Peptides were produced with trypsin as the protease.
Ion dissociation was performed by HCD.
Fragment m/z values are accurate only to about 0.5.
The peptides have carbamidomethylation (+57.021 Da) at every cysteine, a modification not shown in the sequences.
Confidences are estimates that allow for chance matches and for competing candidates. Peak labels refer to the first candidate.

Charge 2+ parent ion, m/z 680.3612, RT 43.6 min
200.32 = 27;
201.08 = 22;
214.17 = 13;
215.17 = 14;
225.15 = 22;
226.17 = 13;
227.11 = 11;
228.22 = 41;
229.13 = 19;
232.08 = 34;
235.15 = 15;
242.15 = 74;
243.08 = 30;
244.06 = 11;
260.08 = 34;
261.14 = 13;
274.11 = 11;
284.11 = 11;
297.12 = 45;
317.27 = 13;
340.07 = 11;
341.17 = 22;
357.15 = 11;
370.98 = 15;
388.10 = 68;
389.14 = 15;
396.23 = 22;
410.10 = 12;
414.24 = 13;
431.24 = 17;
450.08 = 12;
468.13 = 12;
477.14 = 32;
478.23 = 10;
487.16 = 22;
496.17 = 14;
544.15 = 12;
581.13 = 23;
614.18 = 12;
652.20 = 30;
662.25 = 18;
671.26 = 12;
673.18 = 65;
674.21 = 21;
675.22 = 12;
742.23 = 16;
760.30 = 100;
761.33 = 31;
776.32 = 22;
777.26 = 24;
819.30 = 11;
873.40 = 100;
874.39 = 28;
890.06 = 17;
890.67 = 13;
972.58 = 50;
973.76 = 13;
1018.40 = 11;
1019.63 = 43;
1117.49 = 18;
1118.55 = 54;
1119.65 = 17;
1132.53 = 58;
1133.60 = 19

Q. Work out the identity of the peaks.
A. 260.08 (y2 +LK); 317.27 (y3 +G); 477.14 (y4 +C); 673.18 (y6 +PV); 760.30 (y7 +S); 873.40 (y8 +I); 972.58 (y9 +V); 1132.53 (y10 +C); 228.22 (b2 +NL); 388.10 (b3 +C); 487.16 (b4 +V); 242.15 (y2-H2O); 370.98 (b3-NH3); 671.26 (precursor-H2O++); 389.14 (b3 iso1); 478.23 (y4 iso1); 674.21 (y6 iso1); 761.33 (y7 iso1); 874.39 (y8 iso1); 973.76 (y9 iso1); 1133.60 (y10 iso1)

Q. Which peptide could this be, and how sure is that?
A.
* NLCVISPVCGLK (99%)

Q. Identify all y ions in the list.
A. y2, y3, y4, y6, y7, y8, y9 and y10.